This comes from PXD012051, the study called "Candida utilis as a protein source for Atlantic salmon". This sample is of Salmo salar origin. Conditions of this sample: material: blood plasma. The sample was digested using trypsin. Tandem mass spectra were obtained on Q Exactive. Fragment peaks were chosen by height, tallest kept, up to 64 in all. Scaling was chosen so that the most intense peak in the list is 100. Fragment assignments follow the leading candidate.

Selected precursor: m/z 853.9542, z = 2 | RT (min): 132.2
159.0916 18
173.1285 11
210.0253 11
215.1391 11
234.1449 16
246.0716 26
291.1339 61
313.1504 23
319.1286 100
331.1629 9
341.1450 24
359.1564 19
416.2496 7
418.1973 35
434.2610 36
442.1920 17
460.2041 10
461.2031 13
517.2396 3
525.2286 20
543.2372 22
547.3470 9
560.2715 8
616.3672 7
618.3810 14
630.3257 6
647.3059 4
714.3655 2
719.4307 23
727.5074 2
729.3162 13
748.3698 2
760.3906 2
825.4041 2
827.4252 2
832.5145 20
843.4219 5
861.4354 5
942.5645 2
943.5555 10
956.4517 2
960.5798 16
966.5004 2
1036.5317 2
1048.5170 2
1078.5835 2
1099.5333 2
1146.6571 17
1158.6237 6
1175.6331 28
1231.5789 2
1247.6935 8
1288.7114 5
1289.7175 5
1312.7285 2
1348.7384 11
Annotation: immonium W = 159.0916; internal-IT = 215.1391; y2 = 234.1449; b2 = 246.0716; a3 = 331.1629; b3-18 = 341.1450; b3 = 359.1564; y4-18 = 416.2496; y4 = 434.2610; b4-18 = 442.1920; b4 = 460.2041; internal-TTWQ = 517.2396; b5-18 = 543.2372; y5 = 547.3470; y6 = 618.3810; y7 = 719.4307; b6-18 = 729.3162; y8 = 832.5145; y9-18 = 942.5645; y9-17 = 943.5555; y9 = 960.5798; y10 = 1146.6571; y11 = 1247.6935; y12 = 1348.7384
Candidate: [Carbamyl]-DSITTWQITAISLSK
Assignment confidence: 85%
Calculated mass: 1705.8887 Da; Precursor error: +3.0 ppm; Explained intensity: 49%; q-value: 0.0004; Measured neutral mass: 1705.894 Da